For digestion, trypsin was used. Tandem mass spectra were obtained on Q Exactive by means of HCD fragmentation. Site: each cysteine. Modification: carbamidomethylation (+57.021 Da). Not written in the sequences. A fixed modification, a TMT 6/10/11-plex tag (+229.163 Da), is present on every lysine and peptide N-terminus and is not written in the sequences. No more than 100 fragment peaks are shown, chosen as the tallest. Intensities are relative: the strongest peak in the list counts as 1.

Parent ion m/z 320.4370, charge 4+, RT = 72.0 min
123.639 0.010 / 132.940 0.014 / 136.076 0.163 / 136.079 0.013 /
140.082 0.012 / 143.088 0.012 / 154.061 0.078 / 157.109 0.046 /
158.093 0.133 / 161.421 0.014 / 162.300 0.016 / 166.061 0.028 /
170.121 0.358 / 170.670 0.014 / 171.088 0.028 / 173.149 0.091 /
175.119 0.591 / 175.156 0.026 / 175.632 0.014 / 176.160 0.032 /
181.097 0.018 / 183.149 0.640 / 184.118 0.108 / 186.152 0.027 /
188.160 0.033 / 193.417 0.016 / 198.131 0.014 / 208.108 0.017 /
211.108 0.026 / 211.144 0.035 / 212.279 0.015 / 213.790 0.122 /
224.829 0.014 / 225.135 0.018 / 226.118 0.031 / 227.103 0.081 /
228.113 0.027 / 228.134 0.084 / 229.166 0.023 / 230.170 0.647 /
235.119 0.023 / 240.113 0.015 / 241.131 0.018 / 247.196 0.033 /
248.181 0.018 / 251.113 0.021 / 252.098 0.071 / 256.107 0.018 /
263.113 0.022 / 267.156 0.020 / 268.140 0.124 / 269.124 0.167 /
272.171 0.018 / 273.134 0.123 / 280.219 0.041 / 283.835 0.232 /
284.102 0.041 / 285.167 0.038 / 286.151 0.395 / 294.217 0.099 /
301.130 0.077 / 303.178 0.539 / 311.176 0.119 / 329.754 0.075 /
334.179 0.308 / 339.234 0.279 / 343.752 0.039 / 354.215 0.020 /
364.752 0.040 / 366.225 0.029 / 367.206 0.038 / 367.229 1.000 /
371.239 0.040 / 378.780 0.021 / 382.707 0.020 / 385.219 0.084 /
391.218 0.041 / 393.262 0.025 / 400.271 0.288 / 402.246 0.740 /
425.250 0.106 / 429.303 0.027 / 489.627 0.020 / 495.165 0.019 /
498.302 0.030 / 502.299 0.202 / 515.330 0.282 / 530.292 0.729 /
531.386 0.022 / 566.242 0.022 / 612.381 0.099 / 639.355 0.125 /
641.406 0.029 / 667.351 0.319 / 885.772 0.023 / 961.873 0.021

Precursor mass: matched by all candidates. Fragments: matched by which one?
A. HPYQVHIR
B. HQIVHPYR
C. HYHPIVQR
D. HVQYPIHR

The peptide is HYHPIVQR (C).

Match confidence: 99%
Explained peaks:
136.076,imm Y
157.109,y1-H2O
158.093,y1-NH3
175.119,y1
183.149,internal PI-CO
184.118,b1++
211.144,internal PI
228.134,internal VQ
230.170,cleaved tag
235.119,internal HP
273.134,internal YH-CO
285.167,y2-H2O
286.151,y2-NH3
301.130,internal YH
303.178,y2
334.179,b3++
339.234,a1
367.229,b1
382.707,b4++
385.219,y3-NH3
402.246,y3
498.302,y4-NH3
502.299,a2
515.330,y4
530.292,b2
612.381,y5
639.355,a3
667.351,b3